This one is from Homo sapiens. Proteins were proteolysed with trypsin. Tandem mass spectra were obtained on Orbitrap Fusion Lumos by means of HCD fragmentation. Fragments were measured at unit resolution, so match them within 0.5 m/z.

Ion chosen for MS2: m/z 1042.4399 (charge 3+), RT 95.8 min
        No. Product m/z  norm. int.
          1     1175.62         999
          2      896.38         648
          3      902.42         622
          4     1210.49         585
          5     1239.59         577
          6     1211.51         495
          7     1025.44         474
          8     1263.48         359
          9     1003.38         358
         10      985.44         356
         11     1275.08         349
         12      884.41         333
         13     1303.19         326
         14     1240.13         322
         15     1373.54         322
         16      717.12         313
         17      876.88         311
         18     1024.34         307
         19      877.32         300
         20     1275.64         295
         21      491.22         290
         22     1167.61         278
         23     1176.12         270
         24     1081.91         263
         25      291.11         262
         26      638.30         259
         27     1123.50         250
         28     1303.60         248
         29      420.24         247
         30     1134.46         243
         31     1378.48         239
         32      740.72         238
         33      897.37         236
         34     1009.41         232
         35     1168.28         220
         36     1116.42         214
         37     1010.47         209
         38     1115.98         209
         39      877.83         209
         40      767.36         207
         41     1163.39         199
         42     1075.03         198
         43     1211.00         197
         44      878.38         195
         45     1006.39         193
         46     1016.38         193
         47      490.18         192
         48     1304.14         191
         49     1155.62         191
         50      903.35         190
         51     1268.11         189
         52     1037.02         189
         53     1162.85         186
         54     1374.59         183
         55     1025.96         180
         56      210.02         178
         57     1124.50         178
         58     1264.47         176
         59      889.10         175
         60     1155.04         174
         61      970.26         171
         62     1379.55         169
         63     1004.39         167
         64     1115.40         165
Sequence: (pyro)-QHPPADSSVTMEDMNEYSNIEEFAEGSK
Est. probability: 0.99
Alternative assignments: -
PTMs: cyclisation to pyroglutamate on the N-terminus
Molecular formula: C131H193N33O52S2
Monoisotopic mass: 3124.2914 Da
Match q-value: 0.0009
From protein: Heterogeneous nuclear ribonucleoprotein D-like (HNRNPDL, O14979)
Location: 110-137
Fragment assignments:
  291.11 y3
  420.24 y4
  491.22 y5
  638.30 y6
  767.36 y7
  876.88 b16(2+)
  884.41 b9-H2O
  896.38 y8
  897.37 y8+i
  902.42 b9
  903.35 b9+i
  985.44 b10-H2O
  1003.38 b10
  1004.39 b10+i
  1009.41 y9
  1115.40 b20(2+)
  1116.42 b11-H2O
  1123.50 y10
  1124.50 y10+i
  1134.46 b11
  1210.49 y11
  1240.13 y22-H2O(2+)
  1263.48 b12
  1264.47 b12+i
  1373.54 y12
  1374.59 y12+i
  1378.48 b13
  1379.55 b13+i